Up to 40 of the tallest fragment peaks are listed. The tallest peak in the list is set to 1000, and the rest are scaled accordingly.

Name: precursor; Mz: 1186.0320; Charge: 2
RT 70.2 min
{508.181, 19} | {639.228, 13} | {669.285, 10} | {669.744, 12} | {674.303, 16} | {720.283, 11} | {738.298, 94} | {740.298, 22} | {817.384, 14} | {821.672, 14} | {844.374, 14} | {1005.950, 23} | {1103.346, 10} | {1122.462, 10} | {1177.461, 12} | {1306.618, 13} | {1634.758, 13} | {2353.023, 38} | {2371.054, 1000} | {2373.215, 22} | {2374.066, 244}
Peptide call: MGTAM[Oxidation]MVPTEGGDLDLTC[Carbamidomethyl]TNLK 50% or M[Oxidation]GTAMMVPTEGGDLDLTC[Carbamidomethyl]TNLK 25% or MGTAMM[Oxidation]VPTEGGDLDLTC[Carbamidomethyl]TNLK 15%
Source protein: Lipocalin-like (LOC113042283, A0A6P6JEW4); Measured neutral mass: 2370.049 Da
Peak annotations (top candidate): 1306.618 -> y_12, 817.384 -> y_15(2+), 1005.950 -> y_18(2+), 508.181 -> b_5, 639.228 -> b_6, 738.298 -> b_7, 1122.462 -> b_11, 720.283 -> b_7-H2O, 2371.054 -> prec

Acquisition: Protease used: trypsin. Instrument: timsTOF Pro.